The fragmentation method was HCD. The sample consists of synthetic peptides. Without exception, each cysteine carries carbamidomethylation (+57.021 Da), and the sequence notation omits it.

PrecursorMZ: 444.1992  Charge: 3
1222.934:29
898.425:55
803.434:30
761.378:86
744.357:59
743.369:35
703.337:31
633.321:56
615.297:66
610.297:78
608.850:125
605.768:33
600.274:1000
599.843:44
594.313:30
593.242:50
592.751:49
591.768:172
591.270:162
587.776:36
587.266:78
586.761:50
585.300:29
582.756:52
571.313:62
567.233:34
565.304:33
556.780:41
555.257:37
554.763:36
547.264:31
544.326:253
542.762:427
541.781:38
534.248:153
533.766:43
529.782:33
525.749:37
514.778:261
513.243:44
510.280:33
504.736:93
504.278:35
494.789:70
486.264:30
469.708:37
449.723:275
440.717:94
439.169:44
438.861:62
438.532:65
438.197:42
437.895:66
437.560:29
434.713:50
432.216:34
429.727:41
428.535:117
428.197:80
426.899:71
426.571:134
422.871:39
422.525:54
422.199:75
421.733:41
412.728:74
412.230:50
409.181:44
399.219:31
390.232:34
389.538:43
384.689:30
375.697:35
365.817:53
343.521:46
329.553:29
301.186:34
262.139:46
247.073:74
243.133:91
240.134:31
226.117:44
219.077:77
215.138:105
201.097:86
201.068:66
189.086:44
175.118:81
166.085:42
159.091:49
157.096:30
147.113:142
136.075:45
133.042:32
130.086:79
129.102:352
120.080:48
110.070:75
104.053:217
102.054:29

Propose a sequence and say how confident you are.
MDWHQENKDK
Confidence: 0.99

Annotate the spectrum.
y1 = 147.11; y2 = 262.14; y3 = 390.23; y4 = 504.28; y5 = 633.32; y6 = 761.38; y7++ = 449.72; y8++ = 542.76; y9++ = 600.27; b2 = 247.07; y1-H2O = 129.10; y1-NH3 = 130.09; y4-H2O = 486.26; y6-H2O = 743.37; y6-NH3 = 744.36; y7-H2O++ = 440.72; y8-NH3++ = 534.25; y9-H2O++ = 591.27; y9-NH3++ = 591.77; a2 = 219.08; p-H2O+++ = 438.20; internal DWH = 439.17; internal DWHQ = 567.23; E immonium = 102.05; M immonium = 104.05; H immonium = 110.07; W immonium = 159.09; p-H2O+++ 13C = 438.53